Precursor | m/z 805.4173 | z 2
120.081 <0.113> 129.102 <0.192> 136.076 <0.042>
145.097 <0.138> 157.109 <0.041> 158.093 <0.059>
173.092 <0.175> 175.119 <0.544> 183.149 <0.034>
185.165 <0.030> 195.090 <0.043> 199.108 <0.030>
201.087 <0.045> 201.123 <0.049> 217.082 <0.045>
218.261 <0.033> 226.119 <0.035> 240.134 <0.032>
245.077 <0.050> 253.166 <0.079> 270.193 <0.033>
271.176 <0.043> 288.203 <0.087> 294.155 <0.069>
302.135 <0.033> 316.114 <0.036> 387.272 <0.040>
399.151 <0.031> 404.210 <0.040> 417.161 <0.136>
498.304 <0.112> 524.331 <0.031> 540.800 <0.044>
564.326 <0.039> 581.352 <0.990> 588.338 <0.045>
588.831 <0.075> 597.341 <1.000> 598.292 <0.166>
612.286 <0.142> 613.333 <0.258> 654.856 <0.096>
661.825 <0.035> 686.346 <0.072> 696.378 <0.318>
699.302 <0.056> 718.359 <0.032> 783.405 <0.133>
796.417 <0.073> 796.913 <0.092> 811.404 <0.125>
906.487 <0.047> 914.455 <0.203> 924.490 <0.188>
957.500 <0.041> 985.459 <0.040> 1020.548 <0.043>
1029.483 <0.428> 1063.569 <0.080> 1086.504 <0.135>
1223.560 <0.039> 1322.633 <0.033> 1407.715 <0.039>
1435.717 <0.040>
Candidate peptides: {"TAEDIRIDDGHVLR": "near certain, 99%"}
Modified residues: none | Molecular formula: C67H112N22O24 | Mass error: -1.2 ppm | Share of listed intensity explained: 81% | Backbone bonds with an ion: 12 of 13
Ions assigned: 175.12 is y1 | 288.20 is y2 | 387.27 is y3 | 524.33 is y4 | 581.35 is y5 | 696.38 is y6 | 811.40 is y7 | 924.49 is y8 | 540.80 is y9++ | 597.34 is y10++ | 654.86 is y11++ | 173.09 is b2 | 302.14 is b3 | 417.16 is b4 | 686.35 is b6 | 914.46 is b8 | 1029.48 is b9 | 1086.50 is b10 | 1223.56 is b11 | 612.29 is b11++ | 1322.63 is b12 | 661.83 is b12++ | 1435.72 is b13 | 718.36 is b13++ | 157.11 is y1-H2O | 158.09 is y1-NH3 | 270.19 is y2-H2O | 271.18 is y2-NH3 | 564.33 is y5-NH3 | 906.49 is y8-H2O | 1063.57 is y9-NH3 | 588.34 is y10-H2O++ | 588.83 is y10-NH3++ | 399.15 is b4-H2O | 145.10 is a2 | 1407.72 is a13 | 796.42 is parent-H2O++ | 195.09 is int GH | 201.09 is int AE | 217.08 is int ED-CO | 245.08 is int ED | 294.16 is int GHV | 316.11 is int AED | 498.30 is int DIRI | 796.91 is parent-H2O++ M+1

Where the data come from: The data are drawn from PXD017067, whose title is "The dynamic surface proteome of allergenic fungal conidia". The sample: organism: Alternaria alternata; material: resting conidia. Digested with trypsin. Measured on Q Exactive.